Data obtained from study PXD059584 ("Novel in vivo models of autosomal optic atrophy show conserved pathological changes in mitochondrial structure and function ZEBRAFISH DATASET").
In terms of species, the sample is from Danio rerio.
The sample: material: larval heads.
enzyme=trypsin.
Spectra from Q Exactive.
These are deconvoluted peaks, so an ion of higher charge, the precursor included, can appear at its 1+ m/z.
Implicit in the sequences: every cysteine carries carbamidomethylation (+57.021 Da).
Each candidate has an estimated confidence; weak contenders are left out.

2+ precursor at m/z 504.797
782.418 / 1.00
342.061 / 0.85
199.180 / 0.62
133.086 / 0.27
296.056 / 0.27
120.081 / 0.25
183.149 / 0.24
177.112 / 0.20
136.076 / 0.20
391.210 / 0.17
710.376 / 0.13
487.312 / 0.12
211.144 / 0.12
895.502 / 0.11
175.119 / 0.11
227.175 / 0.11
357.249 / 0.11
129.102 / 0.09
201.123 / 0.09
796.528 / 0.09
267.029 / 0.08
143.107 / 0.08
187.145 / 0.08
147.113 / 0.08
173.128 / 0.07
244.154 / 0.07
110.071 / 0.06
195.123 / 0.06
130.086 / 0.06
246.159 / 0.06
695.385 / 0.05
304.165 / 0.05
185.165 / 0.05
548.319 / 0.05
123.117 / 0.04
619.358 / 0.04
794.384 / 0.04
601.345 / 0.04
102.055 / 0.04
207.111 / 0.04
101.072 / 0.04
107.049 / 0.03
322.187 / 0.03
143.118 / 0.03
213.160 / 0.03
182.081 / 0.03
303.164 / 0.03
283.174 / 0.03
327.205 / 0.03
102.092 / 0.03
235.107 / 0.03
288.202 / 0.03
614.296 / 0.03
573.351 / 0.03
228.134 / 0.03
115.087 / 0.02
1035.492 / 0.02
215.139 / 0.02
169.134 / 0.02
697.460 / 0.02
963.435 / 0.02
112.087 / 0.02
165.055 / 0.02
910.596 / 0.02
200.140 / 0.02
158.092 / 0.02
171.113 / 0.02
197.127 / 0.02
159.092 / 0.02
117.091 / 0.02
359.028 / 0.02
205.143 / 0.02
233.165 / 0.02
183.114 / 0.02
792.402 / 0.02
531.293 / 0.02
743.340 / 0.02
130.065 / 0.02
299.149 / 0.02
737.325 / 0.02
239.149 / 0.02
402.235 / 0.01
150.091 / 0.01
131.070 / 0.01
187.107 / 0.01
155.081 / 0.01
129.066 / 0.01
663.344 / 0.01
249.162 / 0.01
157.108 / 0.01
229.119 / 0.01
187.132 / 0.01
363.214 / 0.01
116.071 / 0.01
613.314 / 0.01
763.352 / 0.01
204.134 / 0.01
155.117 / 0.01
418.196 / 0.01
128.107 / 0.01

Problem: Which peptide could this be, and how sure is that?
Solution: LISFRPIY 0.98

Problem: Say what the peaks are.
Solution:
112.087	imm R-NH3
120.081	imm F
136.076	imm Y
182.081	y1
199.180	a2
227.175	b2
391.210	int SFR
531.293	y4-NH3
548.319	y4
695.385	y5
782.418	y6
895.502	y7